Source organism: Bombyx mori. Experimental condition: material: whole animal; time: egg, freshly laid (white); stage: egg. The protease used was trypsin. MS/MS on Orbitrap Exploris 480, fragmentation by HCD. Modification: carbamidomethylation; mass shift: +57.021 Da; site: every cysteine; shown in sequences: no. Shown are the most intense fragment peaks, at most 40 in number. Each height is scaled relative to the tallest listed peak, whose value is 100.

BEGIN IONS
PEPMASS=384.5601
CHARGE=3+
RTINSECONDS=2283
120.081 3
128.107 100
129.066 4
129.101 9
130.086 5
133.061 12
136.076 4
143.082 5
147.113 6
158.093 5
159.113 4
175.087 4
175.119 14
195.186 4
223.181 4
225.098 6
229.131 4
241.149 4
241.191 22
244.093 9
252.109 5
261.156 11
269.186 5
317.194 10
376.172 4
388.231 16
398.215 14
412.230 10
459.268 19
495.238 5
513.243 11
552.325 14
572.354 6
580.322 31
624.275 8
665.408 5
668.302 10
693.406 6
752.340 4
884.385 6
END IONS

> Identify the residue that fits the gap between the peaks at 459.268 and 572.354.
The spacing comes out at 113.086. That corresponds to leucine or isoleucine (L/I), residue mass 113.084.

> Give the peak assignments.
[(158.093, "y1-NH3+"), (175.119, "y1+"), (229.131, "y2-NH3+"), (317.194, "y3+"), (388.231, "y4+"), (412.230, "b4+"), (459.268, "y5+"), (552.325, "a6+"), (572.354, "y6+"), (580.322, "b6+"), (665.408, "a7+"), (693.406, "b7+")]

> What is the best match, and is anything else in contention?
1) ARPSPALAAAAR	99%

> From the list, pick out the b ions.
b4, b6 and b7.

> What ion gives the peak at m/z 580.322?
Identity of m/z 580.322: b6+ - the first 6 residues (ARPSPA), charge 1+.